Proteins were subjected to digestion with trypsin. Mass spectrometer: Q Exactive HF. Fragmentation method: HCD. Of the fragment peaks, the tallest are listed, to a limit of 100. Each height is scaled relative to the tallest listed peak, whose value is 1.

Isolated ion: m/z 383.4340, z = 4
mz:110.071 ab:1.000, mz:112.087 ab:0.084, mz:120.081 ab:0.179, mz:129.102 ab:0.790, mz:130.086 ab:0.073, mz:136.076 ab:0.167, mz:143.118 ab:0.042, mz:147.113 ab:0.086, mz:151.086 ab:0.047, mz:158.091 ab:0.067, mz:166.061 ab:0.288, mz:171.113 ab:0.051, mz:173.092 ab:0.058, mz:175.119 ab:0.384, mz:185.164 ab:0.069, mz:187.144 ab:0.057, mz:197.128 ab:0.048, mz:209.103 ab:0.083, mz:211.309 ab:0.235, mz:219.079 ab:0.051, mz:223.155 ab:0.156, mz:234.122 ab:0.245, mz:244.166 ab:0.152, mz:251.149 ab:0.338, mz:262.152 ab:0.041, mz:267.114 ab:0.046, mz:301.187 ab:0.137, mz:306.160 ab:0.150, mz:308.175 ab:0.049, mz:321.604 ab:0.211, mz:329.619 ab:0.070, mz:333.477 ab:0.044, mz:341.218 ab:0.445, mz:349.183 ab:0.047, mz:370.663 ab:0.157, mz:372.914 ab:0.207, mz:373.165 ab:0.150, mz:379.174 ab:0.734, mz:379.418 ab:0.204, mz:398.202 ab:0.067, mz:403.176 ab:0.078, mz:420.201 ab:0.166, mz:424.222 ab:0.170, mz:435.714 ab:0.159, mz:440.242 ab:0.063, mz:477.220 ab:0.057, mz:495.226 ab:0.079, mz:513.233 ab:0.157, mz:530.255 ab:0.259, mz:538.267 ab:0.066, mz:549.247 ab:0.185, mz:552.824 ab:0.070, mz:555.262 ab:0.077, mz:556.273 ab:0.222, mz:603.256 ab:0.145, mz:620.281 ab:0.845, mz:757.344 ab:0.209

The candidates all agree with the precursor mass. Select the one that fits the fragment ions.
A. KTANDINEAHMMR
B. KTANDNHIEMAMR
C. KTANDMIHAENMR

Answer: C
Count of matched b and y ions: 4 for A, 4 for B and 11 for C.

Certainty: 99%
Peak labels:
m/z 175.12: y1
m/z 306.16: y2
m/z 420.20: y3
m/z 549.25: y4
m/z 620.28: y5
m/z 757.34: y6
m/z 379.17: y6^2
m/z 435.71: y7^2
m/z 301.19: b3
m/z 530.26: b5
m/z 556.27: b10^2
m/z 158.09: y1-NH3
m/z 403.18: y3-NH3
m/z 603.26: y5-NH3
m/z 370.66: y6-NH3^2
m/z 398.20: b4-NH3
m/z 513.23: b5-NH3
m/z 173.09: int(TA)
m/z 209.10: int(HA)
m/z 223.16: int(IH-CO)
m/z 251.15: int(IH)
m/z 110.07: H immonium
m/z 112.09: R-NH3 immonium